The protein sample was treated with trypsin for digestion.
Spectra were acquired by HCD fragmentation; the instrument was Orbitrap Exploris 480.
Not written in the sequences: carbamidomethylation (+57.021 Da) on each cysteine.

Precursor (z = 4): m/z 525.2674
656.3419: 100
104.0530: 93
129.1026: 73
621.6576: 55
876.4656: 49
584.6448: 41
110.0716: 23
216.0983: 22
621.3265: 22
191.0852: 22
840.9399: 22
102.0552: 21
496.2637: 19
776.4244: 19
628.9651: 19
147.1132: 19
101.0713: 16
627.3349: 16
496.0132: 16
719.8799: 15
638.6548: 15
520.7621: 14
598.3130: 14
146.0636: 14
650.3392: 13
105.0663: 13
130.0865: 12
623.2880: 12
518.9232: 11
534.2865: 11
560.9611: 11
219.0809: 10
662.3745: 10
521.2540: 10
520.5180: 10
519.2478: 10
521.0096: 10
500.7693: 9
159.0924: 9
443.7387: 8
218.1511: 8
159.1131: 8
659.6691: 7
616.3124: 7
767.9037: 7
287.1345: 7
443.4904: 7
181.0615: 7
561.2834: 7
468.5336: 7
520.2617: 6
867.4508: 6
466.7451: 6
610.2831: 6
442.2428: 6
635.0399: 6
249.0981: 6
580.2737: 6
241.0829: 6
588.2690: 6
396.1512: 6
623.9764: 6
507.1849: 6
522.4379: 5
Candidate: MSQAELDKQAARQHNTAAK [secure]
PTMs: none; Error: +0.9 ppm; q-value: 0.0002; Observed mass: 2097.040 Da; Residues whose order the peaks leave open: A10-A17
Annotated peaks:
147.1132	y1
218.1511	y2
534.2865	y10²⁺
598.3130	y11²⁺
662.3745	y12²⁺
719.8799	y13²⁺
776.4244	y14²⁺
840.9399	y15²⁺
560.9611	y15³⁺
876.4656	y16²⁺
584.6448	y16³⁺
627.3349	y17³⁺
656.3419	y18³⁺
219.0809	b2
129.1026	y1-H2O
130.0865	y1-NH3
767.9037	y14-NH3²⁺
867.4508	y16-H2O²⁺
191.0852	a2
520.7621	precursor-H2O⁴⁺
521.0096	precursor-NH3⁴⁺
216.0983	internal SQ
287.1345	internal SQA
101.0713	Imm-Q
102.0552	Imm-E
104.0530	Imm-M
110.0716	Imm-H